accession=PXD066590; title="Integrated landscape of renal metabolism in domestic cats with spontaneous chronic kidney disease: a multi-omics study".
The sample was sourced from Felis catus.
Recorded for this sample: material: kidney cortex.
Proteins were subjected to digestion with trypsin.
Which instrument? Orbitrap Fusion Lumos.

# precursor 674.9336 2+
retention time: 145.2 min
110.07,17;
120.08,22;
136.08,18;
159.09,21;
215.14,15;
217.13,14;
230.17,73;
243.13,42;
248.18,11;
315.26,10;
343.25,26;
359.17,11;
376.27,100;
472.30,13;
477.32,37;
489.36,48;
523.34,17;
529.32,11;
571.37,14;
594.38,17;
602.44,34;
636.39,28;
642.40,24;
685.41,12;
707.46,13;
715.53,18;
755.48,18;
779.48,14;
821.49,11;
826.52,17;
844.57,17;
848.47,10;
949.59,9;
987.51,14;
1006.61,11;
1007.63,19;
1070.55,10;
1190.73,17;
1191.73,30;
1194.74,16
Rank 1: [TMT6plex]-LEGLLAFK[TMT6plex], 99%
Formula: C59[13C]8H111N11[15N]2O15 | Theoretical neutral mass: 1347.8532 Da | Explained intensity: 42% | Backbone bonds with an ion: 7 of 7 | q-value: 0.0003 | From protein: AU RNA binding methylglutaconyl-CoA hydratase (AUH, A0ABI7WX74) | Residues: 322-329 | Observed mass: 1347.853 Da | Order not shown by the fragments: none
Interpreted peaks: {"y1": 376.27, "y2": 523.34, "y3": 594.38, "y4": 707.46, "y7": 1006.61, "b1": 343.25, "b2": 472.30, "b3": 529.32, "b4": 642.40, "b5": 755.48, "b6": 826.52, "a1": 315.26, "imm(F)": 120.08, "tag ion": 230.17}